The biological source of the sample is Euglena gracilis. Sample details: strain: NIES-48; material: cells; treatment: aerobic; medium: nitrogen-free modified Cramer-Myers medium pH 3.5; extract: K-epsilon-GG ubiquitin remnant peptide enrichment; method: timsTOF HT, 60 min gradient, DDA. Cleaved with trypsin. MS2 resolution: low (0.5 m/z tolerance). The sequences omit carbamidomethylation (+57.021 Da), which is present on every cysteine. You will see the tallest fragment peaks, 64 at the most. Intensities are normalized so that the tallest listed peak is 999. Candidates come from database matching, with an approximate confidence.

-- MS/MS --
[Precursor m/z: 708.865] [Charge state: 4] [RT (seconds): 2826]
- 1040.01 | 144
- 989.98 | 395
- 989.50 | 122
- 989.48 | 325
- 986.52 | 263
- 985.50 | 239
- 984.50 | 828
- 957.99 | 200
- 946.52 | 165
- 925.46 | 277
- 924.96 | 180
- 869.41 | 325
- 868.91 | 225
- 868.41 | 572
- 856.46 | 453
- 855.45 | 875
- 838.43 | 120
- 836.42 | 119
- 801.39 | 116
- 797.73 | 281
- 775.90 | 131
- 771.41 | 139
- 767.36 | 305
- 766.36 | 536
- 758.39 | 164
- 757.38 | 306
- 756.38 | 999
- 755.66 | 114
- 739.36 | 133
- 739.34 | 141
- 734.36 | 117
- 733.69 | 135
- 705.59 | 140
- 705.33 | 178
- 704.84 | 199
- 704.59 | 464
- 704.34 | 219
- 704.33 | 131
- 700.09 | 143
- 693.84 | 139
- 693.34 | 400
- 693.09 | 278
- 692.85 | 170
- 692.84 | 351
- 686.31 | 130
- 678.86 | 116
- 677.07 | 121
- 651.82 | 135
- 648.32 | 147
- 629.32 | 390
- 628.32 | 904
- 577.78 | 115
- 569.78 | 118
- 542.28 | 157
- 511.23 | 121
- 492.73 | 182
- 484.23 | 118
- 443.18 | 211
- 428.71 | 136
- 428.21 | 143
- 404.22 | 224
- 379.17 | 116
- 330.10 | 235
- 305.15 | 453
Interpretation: EAEIKNGRLAMNGM[+15.9949]FGLEVQSHVTGK (65%); or EAEIKNGRLAM[+15.9949]NGMFGLEVQSHVTGK (30%)
The site of the modification is ambiguous.
Protein match: Light-harvesting complex I LH38 proteins (P08976); Location: 497-522
Peak annotations, taking the likeliest candidate: 305.15 y3, 330.10 b3, 404.22 y4, 428.21 y8²⁺, 443.18 b4, 492.73 y9²⁺, 577.78 y11²⁺, 628.32 y6, 629.32 y6 M+1, 692.84 b13²⁺, 704.59 precursor-H2O⁴⁺, 739.34 y7-NH3, 756.38 y7, 757.38 y7 M+1, 766.36 b14²⁺, 838.43 y8-NH3, 855.45 y8, 856.46 y8 M+1, 868.41 b16²⁺, 924.96 b17²⁺, 984.50 y9, 985.50 y9 M+1, 989.48 b18²⁺